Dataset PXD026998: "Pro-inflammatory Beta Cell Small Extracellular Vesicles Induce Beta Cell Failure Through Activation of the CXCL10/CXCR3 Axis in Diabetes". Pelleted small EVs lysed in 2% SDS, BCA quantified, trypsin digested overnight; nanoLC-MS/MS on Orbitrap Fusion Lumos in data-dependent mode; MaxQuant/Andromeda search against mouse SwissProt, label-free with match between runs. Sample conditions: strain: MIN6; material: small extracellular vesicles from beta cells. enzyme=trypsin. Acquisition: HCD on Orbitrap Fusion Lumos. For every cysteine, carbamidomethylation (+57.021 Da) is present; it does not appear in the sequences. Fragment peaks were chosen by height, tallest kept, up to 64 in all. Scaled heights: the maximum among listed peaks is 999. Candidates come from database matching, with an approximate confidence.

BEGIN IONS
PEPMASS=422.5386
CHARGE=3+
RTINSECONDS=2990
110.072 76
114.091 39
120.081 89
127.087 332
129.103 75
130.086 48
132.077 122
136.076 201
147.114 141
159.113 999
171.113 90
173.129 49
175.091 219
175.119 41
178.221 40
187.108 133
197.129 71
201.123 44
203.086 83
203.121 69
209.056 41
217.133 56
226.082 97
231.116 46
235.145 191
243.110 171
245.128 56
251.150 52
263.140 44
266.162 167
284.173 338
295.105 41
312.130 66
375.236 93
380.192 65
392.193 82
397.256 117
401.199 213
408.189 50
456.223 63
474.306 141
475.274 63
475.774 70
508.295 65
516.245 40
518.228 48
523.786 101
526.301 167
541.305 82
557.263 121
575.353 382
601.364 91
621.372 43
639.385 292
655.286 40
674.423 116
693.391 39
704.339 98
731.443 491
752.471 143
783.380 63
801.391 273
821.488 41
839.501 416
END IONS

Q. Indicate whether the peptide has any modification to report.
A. No, none.

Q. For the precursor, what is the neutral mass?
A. A neutral mass of 1264.594 Da follows from (m/z − 1.00728) × 3.

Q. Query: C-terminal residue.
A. K = lysine.

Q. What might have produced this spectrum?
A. AMVYPFTGDHK (confidence 99%)

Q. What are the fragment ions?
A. [(110.072, "immonium H"), (120.081, "immonium F"), (129.103, "y1-H2O"), (130.086, "y1-NH3"), (136.076, "immonium Y"), (147.114, "y1"), (175.091, "a2"), (203.086, "b2"), (266.162, "y2-H2O"), (284.173, "y2"), (392.193, "y7-H2O 2+"), (401.199, "y7 2+"), (456.223, "y4"), (518.228, "int(PFTGD)"), (655.286, "int(PFTGDH)"), (704.339, "y6"), (783.380, "y7-H2O"), (801.391, "y7")]

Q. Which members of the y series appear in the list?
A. y1, y2, y4, y6 and y7.

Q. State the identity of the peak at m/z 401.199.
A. Ion: y7 2+. m/z: 401.199. Corresponds to the last 7 residues (PFTGDHK), charge 2+.

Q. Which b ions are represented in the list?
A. b2.

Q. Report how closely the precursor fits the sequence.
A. The computed m/z is 422.5376; the error is therefore +2.3 ppm.